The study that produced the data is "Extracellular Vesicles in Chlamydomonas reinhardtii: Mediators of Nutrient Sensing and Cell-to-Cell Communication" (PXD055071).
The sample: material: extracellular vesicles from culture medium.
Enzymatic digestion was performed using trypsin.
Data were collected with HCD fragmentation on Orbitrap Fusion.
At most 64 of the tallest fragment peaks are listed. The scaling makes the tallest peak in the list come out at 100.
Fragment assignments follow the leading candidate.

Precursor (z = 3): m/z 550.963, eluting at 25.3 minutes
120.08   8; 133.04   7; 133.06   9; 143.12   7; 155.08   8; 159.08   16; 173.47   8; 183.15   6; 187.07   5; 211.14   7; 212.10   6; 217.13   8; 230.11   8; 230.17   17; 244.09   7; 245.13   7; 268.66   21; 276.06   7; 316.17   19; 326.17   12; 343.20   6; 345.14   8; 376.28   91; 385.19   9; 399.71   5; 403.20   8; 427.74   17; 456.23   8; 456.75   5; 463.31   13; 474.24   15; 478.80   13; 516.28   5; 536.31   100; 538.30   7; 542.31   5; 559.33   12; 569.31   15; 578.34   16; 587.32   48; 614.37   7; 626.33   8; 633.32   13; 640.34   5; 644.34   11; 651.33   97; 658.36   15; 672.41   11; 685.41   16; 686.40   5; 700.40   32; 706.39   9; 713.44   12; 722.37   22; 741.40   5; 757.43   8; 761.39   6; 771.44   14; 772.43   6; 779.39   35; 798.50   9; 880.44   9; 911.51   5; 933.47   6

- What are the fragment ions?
  imm(F) at 120.08 | imm(C(cam)) at 133.04 | internal AS at 159.08 | a2 at 183.15 | internal AD at 187.07 | b2 at 211.14 | internal ASA-H2O at 212.10 | internal PF-CO at 217.13 | internal ASA at 230.11 | whole tag at 230.17 | internal GAD at 244.09 | internal PF at 245.13 | y2^2+ at 268.66 | internal DC(cam) at 276.06 | internal PFA at 316.17 | y3^2+ at 326.17 | internal TGAD at 345.14 | y1 at 376.28 | internal PFAS at 403.20 | internal PFASA at 474.24 | b5 at 516.28 | y2 at 536.31 | a6 at 559.33 | b6-H2O at 569.31 | b6 at 587.32 | y3-H2O at 633.32 | y3 at 651.33 | a7 at 672.41 | b7 at 700.40 | y4 at 722.37 | y5-H2O at 761.39 | b8 at 771.44 | y5 at 779.39 | y6 at 880.44 | b10-H2O at 911.51 | y7-H2O at 933.47

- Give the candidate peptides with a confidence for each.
  - LPFASALATGADC(cam)K(tmt) (firm, 99%)

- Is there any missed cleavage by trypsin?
  No missed cleavages.

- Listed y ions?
  y1, y2, y3, y4, y5 and y6.